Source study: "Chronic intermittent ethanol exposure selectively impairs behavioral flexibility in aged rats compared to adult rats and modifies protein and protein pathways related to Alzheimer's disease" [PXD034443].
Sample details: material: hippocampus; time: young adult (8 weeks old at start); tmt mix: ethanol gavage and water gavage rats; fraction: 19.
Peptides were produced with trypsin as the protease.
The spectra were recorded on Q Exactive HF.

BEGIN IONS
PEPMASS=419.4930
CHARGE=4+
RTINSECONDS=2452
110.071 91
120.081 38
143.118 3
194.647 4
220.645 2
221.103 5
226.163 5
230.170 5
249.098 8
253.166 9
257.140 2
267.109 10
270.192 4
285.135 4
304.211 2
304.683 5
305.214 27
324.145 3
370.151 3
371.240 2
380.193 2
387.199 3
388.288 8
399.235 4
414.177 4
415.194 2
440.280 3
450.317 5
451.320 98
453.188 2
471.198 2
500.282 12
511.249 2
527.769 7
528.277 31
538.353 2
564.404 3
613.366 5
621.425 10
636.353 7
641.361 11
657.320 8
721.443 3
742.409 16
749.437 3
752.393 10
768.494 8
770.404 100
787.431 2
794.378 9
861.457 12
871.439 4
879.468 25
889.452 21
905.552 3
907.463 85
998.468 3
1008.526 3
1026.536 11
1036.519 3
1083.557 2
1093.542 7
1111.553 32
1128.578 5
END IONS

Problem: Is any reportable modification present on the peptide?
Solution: Yes, the peptide carries a TMTpro tag on K11.

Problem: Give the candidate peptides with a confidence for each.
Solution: IREEIEHFGIK[TMTpro]
Est. probability: 99%

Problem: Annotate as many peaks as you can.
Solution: 770.404 -> b6, 451.320 -> y1, 110.071 -> Imm-H, 907.463 -> b7, 120.081 -> Imm-F, 1111.553 -> b9, 528.277 -> b4, 305.214 -> whole tag, 879.468 -> a7, 889.452 -> b7-18, 742.409 -> a6, 500.282 -> a4, 641.361 -> b5, 621.425 -> y3, 752.393 -> b6-18, 267.109 -> int EH, 253.166 -> b2-17, 249.098 -> int EH-18, 768.494 -> y4, 527.769 -> b8^2, 1093.542 -> b9-18, 613.366 -> a5, 226.163 -> y1^2, 270.192 -> b2, 399.235 -> b3, 414.177 -> int EHF, 285.135 -> int HF, 564.404 -> y2, 1036.519 -> b8-18, 905.552 -> y5, 471.198 -> int EHFG, 1083.557 -> a9, 415.194 -> int REE, 371.240 -> a3, 257.140 -> int HF-28, 380.193 -> int IEH, 511.249 -> b4-17

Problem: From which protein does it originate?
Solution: Septin-4 (Septin4, A0A096MJN4), residues 287 to 297 (other genes whose proteins hold it: 1).

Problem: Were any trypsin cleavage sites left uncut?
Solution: Missed after R2; count 1.

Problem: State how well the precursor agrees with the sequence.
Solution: The calculated m/z is 419.4929, so the error is +0.2 ppm.